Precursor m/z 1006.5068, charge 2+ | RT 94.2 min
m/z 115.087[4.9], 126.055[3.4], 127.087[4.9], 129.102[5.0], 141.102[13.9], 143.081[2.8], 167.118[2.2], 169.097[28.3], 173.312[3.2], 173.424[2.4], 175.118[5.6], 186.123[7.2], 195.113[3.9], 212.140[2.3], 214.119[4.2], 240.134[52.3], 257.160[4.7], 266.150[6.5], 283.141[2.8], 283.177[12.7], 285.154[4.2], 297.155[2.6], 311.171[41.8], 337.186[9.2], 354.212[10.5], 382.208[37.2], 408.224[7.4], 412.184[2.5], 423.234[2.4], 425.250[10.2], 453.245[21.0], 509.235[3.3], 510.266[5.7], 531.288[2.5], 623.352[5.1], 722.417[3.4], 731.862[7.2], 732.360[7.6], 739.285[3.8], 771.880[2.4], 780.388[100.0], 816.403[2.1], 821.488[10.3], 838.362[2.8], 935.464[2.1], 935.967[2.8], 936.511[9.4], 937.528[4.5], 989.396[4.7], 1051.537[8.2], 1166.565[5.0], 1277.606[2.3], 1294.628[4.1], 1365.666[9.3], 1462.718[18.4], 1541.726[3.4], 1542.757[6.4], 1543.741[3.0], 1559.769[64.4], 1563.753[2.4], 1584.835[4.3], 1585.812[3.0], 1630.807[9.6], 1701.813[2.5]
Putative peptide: AAPAAAPPAQDDDVVLSTFR, 99%
Mods: none
Molecular formula: C88H138N24O30
Share of listed intensity explained: 87%
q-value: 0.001
From protein: Uncharacterized protein (D9Q98_001862, A0A9D4TV81)
Residues: 33-52
Observed mass: 2010.999 Da
Assignments: 115.09 a2, 141.10 internal AP-CO, 143.08 b2, 167.12 internal PP-CO, 169.10 internal AP, 175.12 y1, 195.11 internal PP, 212.14 a3, 214.12 internal AAA, 240.13 b3, 266.15 internal APP, 283.18 a4, 297.16 internal PAQ, 311.17 b4, 337.19 internal AAPP, 354.21 a5, 382.21 b5, 408.22 internal PAAAP, 412.18 internal PAQD, 423.23 y3, 425.25 a6, 453.25 b6, 509.24 internal PPAQD, 510.27 y4, 623.35 y5, 722.42 y6, 731.86 y13^2, 732.36 y13^2 13C, 771.88 y14-NH3^2, 780.39 y14^2, 821.49 y7, 935.46 y18^2, 935.97 y18^2 13C, 936.51 y8, 1051.54 y9, 1166.57 y10, 1277.61 y11-NH3, 1294.63 y11, 1365.67 y12, 1462.72 y13, 1559.77 y14, 1630.81 y15

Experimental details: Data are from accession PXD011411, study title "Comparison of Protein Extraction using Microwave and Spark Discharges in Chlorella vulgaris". In terms of species, the sample is from Chlorella vulgaris. Experimental condition: material: whole cells; treatment: spark discharge; extract: pellet; time: directly processed. The proteins had been digested by trypsin. Acquisition: HCD on Q Exactive.